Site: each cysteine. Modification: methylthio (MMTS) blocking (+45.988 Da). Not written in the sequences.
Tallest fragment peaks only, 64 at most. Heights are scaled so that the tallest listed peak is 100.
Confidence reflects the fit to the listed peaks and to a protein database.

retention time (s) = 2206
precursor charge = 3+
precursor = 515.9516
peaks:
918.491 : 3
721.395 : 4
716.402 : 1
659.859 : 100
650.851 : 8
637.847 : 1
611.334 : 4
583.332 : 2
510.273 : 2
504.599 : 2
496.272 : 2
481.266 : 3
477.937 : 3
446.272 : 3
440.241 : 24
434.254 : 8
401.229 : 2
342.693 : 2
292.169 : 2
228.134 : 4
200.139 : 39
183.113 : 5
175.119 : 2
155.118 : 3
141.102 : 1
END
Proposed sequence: NLPFRPHTHSIAR, probability 0.99
Mods: none
Elemental formula: C69H108N24O17
Bonds covered: 9 of 12
Measured neutral mass: 1544.833 Da
Stretches of unproven order: F4-R5, P6-H7, S10-I11
Fragment assignments: 659.859 is y11²⁺, 200.139 is a2, 440.241 is y11³⁺, 650.851 is b11²⁺, 228.134 is b2, 611.334 is y10²⁺, 446.272 is y4, 918.491 is y8, 477.937 is y12³⁺, 292.169 is y5²⁺, 510.273 is prec-NH3³⁺, 401.229 is internal-PFR, 342.693 is y6²⁺, 175.119 is y1, 583.332 is y5, 716.402 is y12²⁺

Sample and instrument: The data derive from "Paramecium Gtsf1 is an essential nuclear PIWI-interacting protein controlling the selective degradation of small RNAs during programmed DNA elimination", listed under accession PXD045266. The sample under study is from Paramecium triaurelia. Cleavage enzyme: trypsin. The instrument used was LTQ Orbitrap Elite.